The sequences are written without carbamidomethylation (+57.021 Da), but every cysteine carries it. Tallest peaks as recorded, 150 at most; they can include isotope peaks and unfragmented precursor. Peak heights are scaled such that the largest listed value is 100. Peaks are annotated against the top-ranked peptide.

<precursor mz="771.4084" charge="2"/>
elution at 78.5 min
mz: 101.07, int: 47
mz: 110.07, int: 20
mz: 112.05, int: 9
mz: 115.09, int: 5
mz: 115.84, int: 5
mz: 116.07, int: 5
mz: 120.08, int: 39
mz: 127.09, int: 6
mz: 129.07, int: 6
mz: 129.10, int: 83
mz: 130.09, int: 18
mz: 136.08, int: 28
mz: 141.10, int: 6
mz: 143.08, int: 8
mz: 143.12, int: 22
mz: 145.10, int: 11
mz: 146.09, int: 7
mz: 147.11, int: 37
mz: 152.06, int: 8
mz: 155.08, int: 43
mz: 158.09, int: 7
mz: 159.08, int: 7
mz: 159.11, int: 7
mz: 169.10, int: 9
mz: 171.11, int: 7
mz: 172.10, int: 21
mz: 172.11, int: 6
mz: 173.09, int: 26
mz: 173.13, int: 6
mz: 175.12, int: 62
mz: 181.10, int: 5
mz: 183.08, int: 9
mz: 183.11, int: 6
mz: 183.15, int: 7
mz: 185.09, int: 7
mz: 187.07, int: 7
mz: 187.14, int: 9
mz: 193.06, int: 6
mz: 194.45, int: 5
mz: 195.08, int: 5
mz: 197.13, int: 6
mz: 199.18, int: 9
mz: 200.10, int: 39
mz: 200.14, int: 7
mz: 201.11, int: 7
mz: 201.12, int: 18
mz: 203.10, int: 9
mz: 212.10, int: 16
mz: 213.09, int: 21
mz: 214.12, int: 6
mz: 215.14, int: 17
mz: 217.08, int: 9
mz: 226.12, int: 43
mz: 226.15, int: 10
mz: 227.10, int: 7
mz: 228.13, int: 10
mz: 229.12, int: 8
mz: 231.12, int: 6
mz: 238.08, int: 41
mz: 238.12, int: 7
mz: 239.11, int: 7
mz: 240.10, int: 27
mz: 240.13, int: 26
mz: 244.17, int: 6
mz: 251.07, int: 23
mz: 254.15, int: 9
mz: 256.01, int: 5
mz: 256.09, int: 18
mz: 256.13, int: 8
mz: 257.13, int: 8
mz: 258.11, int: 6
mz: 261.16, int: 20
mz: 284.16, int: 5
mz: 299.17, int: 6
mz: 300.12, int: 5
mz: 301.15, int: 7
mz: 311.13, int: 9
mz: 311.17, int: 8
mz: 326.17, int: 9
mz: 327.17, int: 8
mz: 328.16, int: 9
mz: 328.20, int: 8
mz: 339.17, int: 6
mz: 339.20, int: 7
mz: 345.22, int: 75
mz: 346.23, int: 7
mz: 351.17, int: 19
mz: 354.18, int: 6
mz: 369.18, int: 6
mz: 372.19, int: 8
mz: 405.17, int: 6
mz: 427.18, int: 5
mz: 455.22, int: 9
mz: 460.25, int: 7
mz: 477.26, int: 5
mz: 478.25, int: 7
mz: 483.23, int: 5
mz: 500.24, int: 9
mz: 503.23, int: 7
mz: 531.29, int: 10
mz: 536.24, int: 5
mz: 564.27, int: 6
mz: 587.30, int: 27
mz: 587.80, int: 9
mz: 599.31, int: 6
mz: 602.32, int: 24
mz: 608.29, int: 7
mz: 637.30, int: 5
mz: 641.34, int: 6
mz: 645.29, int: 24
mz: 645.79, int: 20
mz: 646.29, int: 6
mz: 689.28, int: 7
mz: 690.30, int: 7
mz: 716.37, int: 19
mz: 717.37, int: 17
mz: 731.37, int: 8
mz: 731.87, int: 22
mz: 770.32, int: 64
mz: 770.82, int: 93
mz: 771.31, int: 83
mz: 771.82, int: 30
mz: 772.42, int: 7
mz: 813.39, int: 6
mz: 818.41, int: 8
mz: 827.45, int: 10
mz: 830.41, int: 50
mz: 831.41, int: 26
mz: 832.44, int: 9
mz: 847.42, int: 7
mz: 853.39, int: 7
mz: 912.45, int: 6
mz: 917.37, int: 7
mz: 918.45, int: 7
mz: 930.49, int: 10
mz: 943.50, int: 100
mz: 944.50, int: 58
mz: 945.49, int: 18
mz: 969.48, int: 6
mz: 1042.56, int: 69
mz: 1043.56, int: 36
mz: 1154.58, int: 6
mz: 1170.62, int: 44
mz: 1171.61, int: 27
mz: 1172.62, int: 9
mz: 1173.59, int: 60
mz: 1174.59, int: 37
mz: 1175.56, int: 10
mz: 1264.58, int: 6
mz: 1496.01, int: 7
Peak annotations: y1 +R (175.12), y3 +GL (345.22), y4 +D (460.25), y5 +A (531.29), y6 +A (602.32), y7 +N (716.37), y8 +N (830.41), y9 +L (943.50), y10 +V (1042.56), y11 +Q (1170.62), b2 +AT (173.09), b4 +AQ (372.19), b5 +Q (500.24), b6 +V (599.31), y1-NH3 (158.09), y3-NH3 (328.20), y8-NH3 (813.39), b2-H2O (155.08), b3-H2O (226.12), b4-H2O (354.18), a2 (145.10), internal NAA (257.13), internal AAD (258.11), internal TAQ (301.15), internal AQQ (328.16), immonium Q (101.07), y3 13C (346.23), y7 13C (717.37), y8 13C (831.41), y9 13C (944.50), y10 13C (1043.56)
First choice: ATAQQVLNNAADGLR
Estimated probability: 0.99
Calculated monoisotopic mass: 1540.7958 Da | Precursor mass error: +4.2 ppm | Source protein: Mitochondrial import receptor subunit TOM22 (D9Q98_002479, A0A9D4TTL4)

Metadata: The sample comes from Chlorella vulgaris. Experimental condition: material: whole cells; treatment: spark discharge; extract: pellet; time: directly processed. The proteins had been digested by trypsin. The fragmentation method was HCD, and the measurements were made on Q Exactive.